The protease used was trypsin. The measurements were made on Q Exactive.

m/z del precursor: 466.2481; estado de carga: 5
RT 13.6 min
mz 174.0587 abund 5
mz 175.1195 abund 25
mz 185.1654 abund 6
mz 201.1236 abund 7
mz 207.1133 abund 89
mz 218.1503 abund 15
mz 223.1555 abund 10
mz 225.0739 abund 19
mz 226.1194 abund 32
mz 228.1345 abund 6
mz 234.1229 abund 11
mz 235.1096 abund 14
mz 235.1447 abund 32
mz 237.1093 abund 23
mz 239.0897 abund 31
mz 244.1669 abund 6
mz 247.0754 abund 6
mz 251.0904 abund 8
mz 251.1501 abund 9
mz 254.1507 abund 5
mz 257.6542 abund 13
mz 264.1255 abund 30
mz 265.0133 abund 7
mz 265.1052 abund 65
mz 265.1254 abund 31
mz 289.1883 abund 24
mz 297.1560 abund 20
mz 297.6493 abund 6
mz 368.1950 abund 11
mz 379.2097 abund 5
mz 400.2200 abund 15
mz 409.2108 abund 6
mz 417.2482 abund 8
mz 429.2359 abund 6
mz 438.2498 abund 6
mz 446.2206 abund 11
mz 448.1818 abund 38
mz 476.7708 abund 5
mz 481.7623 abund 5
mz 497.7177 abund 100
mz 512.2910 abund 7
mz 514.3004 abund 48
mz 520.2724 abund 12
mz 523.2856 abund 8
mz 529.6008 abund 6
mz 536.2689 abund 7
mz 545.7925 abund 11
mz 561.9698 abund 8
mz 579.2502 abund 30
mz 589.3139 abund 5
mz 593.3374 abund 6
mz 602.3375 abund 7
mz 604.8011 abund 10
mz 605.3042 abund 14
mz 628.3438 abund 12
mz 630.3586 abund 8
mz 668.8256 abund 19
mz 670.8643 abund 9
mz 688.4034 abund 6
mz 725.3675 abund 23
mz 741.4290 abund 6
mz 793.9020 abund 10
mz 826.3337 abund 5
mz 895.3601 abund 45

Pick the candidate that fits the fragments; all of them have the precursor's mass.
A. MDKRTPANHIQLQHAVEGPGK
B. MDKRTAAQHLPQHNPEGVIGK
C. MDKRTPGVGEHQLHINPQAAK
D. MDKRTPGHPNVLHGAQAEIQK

Option: C; peptide: MDKRTPGVGEHQLHINPQAAK. Ion types: b and y; matched: 1 for A, 1 for B, 16 for C and 1 for D.

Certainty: 99%
Fragment ions: 201.1236: y2-17; 218.1503: y2; 247.0754: b2; 254.1507: internal PGV; 257.6542: y5^2; 289.1883: y3; 297.1560: internal PQA; 368.1950: internal PQAA; 379.2097: internal HQL; 400.2200: y4-17; 417.2482: y4; 446.2206: b12^3; 514.3004: y5; 529.6008: b14^3; 536.2689: b10^2; 604.8011: b11^2; 605.3042: b16^3; 628.3438: y6; 668.8256: b12^2; 725.3675: b13^2; 741.4290: y7; 793.9020: b14^2